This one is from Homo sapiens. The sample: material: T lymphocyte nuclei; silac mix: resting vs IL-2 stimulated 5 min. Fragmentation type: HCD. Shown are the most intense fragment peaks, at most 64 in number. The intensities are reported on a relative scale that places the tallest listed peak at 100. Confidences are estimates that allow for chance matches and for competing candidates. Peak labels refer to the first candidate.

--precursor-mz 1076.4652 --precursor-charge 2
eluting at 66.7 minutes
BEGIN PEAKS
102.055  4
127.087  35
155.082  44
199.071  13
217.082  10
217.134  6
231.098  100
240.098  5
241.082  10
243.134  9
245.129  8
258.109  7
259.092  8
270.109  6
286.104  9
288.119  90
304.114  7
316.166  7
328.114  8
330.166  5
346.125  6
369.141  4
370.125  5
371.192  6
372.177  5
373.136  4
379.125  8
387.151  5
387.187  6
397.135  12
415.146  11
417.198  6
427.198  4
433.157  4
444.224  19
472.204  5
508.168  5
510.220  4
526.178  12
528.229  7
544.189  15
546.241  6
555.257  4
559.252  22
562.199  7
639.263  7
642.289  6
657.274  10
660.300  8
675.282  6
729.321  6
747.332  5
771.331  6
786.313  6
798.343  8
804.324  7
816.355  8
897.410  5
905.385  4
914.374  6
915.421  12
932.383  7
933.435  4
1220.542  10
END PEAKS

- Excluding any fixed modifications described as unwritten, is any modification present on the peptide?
  None to report.

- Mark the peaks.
  231.098 -> y2 +PD | 288.119 -> y3 +G | 387.187 -> y4 +V | 905.385 -> y9 | 1220.542 -> y12 +PFA | 259.092 -> b2 +EE | 346.125 -> b3 +S | 433.157 -> b4 +S | 562.199 -> b5 +E | 675.282 -> b6 +L | 804.324 -> b7 +E | 932.383 -> b8 +Q | 270.109 -> y3-H2O | 241.082 -> b2-H2O | 328.114 -> b3-H2O | 415.146 -> b4-H2O | 544.189 -> b5-H2O | 657.274 -> b6-H2O | 786.313 -> b7-H2O | 914.374 -> b8-H2O | 102.055 -> a1 | 127.087 -> GP-CO internal | 155.082 -> GP internal | 199.071 -> ES-H2O internal | 217.082 -> ES internal | 217.134 -> PF-CO internal | 240.098 -> EQ-H2O internal | 243.134 -> EL internal | 245.129 -> PF internal | 258.109 -> EQ internal | 286.104 -> ESS-H2O internal | 304.114 -> ESS internal | 316.166 -> PFA internal | 330.166 -> SEL internal | 371.192 -> LEQ internal | 372.177 -> ELE internal | 417.198 -> SSEL internal | 444.224 -> QPFA internal | 559.252 -> PFAQD internal | 660.300 -> PFAQDT internal

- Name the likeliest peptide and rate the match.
  EESSELEQPFAQDTSSVGPD
How sure: 99%

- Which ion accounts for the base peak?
  The ion y2 accounts for m/z 231.098: the last 2 residues (PD), charge 1+.

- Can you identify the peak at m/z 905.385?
  m/z 905.385 is y9: the last 9 residues (QDTSSVGPD), charge 1+.

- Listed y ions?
  y2, y3, y4, y9 and y12.

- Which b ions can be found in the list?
  b2, b3, b4, b5, b6, b7 and b8.